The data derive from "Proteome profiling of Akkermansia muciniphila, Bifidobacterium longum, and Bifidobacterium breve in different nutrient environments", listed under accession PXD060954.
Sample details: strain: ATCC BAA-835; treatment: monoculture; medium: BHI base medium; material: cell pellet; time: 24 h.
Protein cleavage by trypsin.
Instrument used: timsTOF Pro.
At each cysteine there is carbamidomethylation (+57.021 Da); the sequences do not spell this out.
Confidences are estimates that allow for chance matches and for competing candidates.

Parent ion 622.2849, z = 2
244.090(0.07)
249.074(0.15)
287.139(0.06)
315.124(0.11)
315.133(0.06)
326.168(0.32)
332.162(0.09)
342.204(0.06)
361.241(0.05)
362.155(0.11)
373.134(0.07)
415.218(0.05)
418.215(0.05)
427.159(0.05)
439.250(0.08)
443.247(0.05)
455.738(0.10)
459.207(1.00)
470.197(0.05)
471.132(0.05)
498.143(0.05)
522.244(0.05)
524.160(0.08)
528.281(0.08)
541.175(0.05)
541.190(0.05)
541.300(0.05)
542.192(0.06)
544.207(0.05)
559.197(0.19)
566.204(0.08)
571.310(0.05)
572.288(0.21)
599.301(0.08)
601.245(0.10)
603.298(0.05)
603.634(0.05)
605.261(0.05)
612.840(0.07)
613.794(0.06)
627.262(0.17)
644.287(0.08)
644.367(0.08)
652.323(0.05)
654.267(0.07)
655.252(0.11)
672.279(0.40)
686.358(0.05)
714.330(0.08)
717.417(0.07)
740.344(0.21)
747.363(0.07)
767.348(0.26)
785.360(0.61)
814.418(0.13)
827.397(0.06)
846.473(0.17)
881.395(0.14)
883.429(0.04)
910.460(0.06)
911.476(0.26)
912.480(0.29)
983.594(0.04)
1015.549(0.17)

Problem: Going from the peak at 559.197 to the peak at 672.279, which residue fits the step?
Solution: Subtraction gives 113.082, which matches the residue mass of leucine or isoleucine (L/I) (113.084).

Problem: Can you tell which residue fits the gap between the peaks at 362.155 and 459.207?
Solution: The observed gap, 97.052, agrees with the residue mass of proline (P), 97.053.

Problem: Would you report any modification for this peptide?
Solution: No.

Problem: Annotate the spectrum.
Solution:
ion	m/z
y4	459.207
b7	785.360
b6	672.279
int(PLD)	326.168
b7-H2O	767.348
y5	572.288
b5	559.197
y2	249.074
y3	362.155
b6-NH3	655.252
a6	644.287
int(DLLP)	439.250
int(DQ)	244.090
b6-H2O	654.267
int(DQE)	373.134
a3	287.139
int(DLL)	342.204
b3	315.133
b5-H2O	541.190

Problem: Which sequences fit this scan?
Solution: ADQEDLLPLDD
Certainty: confident, 99%

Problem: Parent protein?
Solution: Sulfatase (Amuc_0121, B2ULS2), residues 516 to 526.

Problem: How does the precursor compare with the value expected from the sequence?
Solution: The computed m/z is 622.2881; the error is therefore -5.1 ppm.

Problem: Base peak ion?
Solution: That peak, m/z 459.207, is y4: the last 4 residues (PLDD), charge 1+.